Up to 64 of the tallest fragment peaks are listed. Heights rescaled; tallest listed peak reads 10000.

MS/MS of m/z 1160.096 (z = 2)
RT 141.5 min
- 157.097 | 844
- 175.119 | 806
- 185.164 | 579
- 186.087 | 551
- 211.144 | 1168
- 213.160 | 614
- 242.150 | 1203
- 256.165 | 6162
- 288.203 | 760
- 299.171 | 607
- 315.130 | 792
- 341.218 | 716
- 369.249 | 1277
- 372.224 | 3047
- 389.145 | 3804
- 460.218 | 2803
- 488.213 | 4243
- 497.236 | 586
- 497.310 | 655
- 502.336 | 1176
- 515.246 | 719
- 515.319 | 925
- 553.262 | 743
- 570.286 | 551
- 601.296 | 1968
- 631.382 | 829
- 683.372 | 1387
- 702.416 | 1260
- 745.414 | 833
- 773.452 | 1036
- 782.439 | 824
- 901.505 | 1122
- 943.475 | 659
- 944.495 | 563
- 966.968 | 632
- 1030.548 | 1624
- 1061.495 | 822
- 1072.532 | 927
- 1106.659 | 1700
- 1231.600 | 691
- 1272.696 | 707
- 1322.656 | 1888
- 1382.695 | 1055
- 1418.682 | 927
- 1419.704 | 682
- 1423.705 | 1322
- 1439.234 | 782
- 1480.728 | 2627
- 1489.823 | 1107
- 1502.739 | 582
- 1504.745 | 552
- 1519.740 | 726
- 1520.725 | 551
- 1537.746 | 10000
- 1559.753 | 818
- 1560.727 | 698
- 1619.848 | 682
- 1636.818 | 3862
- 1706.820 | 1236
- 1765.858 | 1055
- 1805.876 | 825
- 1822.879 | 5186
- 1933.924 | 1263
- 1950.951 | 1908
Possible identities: {"GVVIQGEVGGTYEEQAAETILR": "99%"}
Elemental formula: C100H163N27O36
Calculated monoisotopic mass: 2318.1754 Da
Cleavages seen: 18 of 21
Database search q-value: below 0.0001
Species: Aquifex aeolicus
Precursor neutral mass: 2318.177 Da
Peak assignments: y1 +R = 175.12; y2 +L = 288.20; y4 +TI = 502.34; y5 +E = 631.38; y6 +A = 702.42; y7 +A = 773.45; y8 +Q = 901.51; y9 +E = 1030.55; y11 +YE = 1322.66; y12 +T = 1423.71; y13 +G = 1480.73; y14 +G = 1537.75; y15 +V = 1636.82; y16 +E = 1765.86; y17 +G = 1822.88; y18 +Q = 1950.95; b2 +GV = 157.10; b3 +V = 256.17; b4 +I = 369.25; b5 +Q = 497.31; b7 +GE = 683.37; b8 +V = 782.44; b14 = 1418.68; y14-H2O = 1519.74; y14-NH3 = 1520.73; y18-NH3 = 1933.92; y18-H2O 2+ = 966.97; internal-VI-CO = 185.16; internal-QG = 186.09; internal-VI = 213.16; internal-IQ = 242.15; internal-IQG = 299.17; internal-QGE = 315.13; internal-VIQ = 341.22

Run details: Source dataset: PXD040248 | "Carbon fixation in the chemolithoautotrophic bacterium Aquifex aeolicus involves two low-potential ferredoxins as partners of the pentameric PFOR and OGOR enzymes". This one is from Aquifex aeolicus. Proteins were digested with trypsin. Instrument and fragmentation method: Q Exactive, HCD.